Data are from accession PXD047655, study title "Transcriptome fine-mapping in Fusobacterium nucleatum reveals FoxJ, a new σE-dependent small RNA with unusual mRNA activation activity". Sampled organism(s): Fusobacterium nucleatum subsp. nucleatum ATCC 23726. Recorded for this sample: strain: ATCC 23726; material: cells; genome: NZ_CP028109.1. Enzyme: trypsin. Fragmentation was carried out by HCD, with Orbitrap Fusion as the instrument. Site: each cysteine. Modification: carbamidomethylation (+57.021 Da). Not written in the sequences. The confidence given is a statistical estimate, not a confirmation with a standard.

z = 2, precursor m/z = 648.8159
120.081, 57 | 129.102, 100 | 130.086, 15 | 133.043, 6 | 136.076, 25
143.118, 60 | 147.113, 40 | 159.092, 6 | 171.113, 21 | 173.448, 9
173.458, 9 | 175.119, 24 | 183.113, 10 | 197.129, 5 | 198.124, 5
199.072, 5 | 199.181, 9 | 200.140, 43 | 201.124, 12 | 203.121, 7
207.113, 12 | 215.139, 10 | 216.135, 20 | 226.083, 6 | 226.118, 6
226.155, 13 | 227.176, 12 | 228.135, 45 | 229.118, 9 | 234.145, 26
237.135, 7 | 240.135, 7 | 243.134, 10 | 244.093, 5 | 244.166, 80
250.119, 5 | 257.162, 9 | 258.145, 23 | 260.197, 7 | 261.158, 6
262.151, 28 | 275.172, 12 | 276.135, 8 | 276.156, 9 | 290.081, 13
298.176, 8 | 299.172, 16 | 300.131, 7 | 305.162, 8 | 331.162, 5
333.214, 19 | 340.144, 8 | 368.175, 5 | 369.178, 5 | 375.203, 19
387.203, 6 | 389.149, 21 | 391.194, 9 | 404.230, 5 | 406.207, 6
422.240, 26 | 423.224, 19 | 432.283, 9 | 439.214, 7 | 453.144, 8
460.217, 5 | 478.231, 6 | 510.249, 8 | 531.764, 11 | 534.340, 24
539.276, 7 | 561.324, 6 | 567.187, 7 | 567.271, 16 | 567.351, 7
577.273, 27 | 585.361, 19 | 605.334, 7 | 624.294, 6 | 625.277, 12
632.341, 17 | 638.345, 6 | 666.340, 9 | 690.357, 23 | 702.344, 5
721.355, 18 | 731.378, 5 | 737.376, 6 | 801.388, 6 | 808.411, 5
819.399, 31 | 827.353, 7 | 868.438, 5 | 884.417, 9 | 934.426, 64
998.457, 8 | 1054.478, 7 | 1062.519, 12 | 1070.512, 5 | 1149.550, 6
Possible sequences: {"FSKDEIWESR": "almost certain"}
Calculated mass: 1295.6146 Da
Precursor mass error: +2.0 ppm
Protein match: ABC transporter, ATP-binding protein (oppF, D5REK3)
Residues: 84-93
Taxon: Fusobacterium nucleatum
Observed mass: 1295.617 Da
Interpreted peaks: 120.081 imm(F) | 159.092 imm(W) | 175.119 y1 | 207.113 a2 | 262.151 y2 | 331.162 internal SKD | 391.194 y3 | 460.217 b4-H2O | 478.231 b4 | 531.764 y8^2 | 577.273 y4 | 690.357 y5 | 702.344 b6-H2O | 801.388 y6-H2O | 819.399 y6 | 934.426 y7 | 1062.519 y8 | 1149.550 y9
Probable second peptide in the scan: NIAMHVAAMDPK, charge 2, m/z 649.32; its peaks: 147.113 y1 | 228.135 b2 | 244.166 y2 | 299.172 b3 | 567.271 b5 | 666.340 b6 | 731.378 y7 | 737.376 b7 | 808.411 b8 | 868.438 y8 | 1054.478 b10 | 1070.512 y10